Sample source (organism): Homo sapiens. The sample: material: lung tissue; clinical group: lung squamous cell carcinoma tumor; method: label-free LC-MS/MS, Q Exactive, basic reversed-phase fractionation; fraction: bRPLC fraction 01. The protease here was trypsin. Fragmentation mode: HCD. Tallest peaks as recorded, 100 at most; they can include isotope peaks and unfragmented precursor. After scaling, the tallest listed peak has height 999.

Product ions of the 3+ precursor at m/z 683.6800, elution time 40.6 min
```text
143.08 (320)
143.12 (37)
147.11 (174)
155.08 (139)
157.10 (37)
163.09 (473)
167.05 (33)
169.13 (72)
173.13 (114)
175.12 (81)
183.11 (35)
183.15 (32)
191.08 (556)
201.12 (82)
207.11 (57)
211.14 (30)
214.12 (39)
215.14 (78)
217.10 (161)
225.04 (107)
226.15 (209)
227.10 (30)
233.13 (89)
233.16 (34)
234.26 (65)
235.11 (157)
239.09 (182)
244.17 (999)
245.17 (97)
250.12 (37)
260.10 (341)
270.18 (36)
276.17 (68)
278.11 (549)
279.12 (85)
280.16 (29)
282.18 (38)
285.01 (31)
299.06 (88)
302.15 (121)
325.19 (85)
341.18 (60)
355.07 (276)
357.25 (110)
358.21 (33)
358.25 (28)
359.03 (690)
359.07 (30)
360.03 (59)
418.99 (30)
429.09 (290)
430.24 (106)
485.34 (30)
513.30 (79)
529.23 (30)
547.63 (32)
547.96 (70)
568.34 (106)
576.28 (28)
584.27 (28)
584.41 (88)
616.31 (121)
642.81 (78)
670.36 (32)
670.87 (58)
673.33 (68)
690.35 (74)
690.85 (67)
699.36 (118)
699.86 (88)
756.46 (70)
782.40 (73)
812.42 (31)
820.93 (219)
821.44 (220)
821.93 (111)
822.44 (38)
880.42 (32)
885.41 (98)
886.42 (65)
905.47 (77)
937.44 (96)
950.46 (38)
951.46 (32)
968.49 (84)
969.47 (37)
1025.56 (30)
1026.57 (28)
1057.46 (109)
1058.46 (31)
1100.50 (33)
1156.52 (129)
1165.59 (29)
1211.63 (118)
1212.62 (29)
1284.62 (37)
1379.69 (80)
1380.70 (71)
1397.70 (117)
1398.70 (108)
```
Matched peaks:
244.17 y2
191.08 b1
278.11 b2
163.09 a1
260.10 b2-H2O
821.44 y16^2 iso1
820.93 y16^2
226.15 y2-H2O
147.11 y1
302.15 internal PGF
616.31 internal PGFKGE
1211.63 y12
357.25 y3
430.24 internal PGFK
245.17 y2 iso1
584.41 y5
279.12 b2 iso1
756.46 y7
250.12 a2
670.36 y13^2
547.63 y16^3
812.42 y16-NH3^2
1025.56 y10
485.34 y4
1212.62 y12 iso1
1026.57 y10 iso1
358.25 y3 iso1
Proposed sequence: (+43.01)-FSMPGFKGEGPDGDVKLPK (0.90)
Modifications: carbamylation on the N-terminus; Error: +7.0 ppm; Taxon: Homo sapiens; Order not fixed by the main ion series: P4-F6, G8-E9, G10-D12, G13-D14